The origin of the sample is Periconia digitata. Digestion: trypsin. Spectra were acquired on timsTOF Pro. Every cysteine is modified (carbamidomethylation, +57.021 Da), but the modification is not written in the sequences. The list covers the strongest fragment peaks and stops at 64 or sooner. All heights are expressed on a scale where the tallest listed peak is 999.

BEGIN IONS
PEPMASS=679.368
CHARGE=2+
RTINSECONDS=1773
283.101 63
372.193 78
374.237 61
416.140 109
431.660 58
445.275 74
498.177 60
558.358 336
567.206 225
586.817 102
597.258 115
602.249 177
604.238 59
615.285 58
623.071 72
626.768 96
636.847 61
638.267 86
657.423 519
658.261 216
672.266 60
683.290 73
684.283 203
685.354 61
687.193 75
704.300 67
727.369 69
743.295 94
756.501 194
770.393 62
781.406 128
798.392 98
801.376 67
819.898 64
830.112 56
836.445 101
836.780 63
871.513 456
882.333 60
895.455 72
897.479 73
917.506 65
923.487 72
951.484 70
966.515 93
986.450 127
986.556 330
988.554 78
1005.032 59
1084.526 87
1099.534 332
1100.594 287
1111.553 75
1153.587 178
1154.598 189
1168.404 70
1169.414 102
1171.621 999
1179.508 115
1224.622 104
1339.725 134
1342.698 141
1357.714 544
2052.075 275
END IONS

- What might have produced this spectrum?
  {"SVANDDVVLAGLGK": "confident"}

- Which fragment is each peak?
  372.193 [b4]; 374.237 [y4]; 416.140 [int ANDD]; 445.275 [y5]; 558.358 [y6]; 602.249 [b6]; 657.423 [y7]; 683.290 [b7-H2O]; 684.283 [b7-NH3]; 756.501 [y8]; 871.513 [y9]; 895.455 [b9-H2O]; 986.556 [y10]; 1100.594 [y11]; 1154.598 [b12]; 1171.621 [y12]

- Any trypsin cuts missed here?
  No, none.

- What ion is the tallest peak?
  The annotation at m/z 1171.621 is y12, which stands for the last 12 residues (ANDDVVLAGLGK), charge 1+.